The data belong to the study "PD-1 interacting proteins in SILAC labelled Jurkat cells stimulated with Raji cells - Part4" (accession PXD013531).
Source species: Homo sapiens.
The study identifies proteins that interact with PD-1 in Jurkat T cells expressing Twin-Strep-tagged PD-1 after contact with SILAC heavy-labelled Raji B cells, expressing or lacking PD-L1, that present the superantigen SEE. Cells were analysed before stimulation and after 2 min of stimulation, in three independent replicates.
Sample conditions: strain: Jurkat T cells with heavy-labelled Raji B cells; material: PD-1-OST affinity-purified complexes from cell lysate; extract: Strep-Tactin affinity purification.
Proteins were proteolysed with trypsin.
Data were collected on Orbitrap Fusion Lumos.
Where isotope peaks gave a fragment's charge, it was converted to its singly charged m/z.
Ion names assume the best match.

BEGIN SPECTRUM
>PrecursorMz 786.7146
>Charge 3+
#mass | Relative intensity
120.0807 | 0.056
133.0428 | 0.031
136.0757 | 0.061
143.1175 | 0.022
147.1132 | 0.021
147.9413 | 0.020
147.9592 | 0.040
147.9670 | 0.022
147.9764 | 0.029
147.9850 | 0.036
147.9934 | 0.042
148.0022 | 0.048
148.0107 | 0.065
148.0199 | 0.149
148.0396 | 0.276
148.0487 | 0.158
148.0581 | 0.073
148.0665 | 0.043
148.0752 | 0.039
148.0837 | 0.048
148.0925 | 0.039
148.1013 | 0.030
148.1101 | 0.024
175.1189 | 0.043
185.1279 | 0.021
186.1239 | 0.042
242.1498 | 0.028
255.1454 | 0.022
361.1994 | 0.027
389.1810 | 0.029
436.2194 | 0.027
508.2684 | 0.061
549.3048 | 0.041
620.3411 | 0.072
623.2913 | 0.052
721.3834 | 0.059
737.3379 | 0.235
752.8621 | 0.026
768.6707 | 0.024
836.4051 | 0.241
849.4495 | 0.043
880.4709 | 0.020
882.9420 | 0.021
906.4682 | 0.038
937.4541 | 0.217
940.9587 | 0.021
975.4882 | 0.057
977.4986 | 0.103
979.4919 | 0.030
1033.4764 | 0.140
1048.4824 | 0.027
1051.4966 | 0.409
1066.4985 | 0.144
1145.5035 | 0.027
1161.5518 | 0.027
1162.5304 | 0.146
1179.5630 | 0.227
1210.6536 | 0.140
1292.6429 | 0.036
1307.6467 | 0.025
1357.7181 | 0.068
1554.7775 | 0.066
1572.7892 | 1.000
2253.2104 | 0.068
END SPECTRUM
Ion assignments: 175.1189: y1 +R | 361.1994: y2 +W | 508.2684: y3 +F | 623.2913: y4 +D | 737.3379: y5 +N | 836.4051: y6 +V | 937.4541: y7 +T | 1051.4966: y8 +N | 1292.6429: y10 +LQ | 186.1239: b1 +(cam)-K | 436.2194: b3 +SY | 549.3048: b4 +I | 620.3411: b5 +A | 721.3834: b6 +T | 849.4495: b7 +Q | 906.4682: b8 +G | 1066.4985: b9 +C(cam) | 1307.6467: b11 +LQ | 1033.4764: y8-18 | 1162.5304: y9-17 | 255.1454: b2-18 | 1048.4824: b9-18 | 752.8621: b13-18^2 | 1179.5630: precursor^2 | 185.1279: internal IA | 242.1498: internal LQ | 120.0807: imm. F | 133.0428: imm. C(cam) | 136.0757: imm. Y
Assignment: (cam)-KSYIATQGC(cam)LQNTVNDFWR
Estimated probability: 0.65
Close rivals: K(cam)SYIATQGC(cam)LQNTVNDFWR, probability 0.25
The doubt is over which residue is modified.
Protein: Tyrosine-protein phosphatase non-receptor type 11 (PTPN11, Q06124); Protein positions: 325-343; Organism: Homo sapiens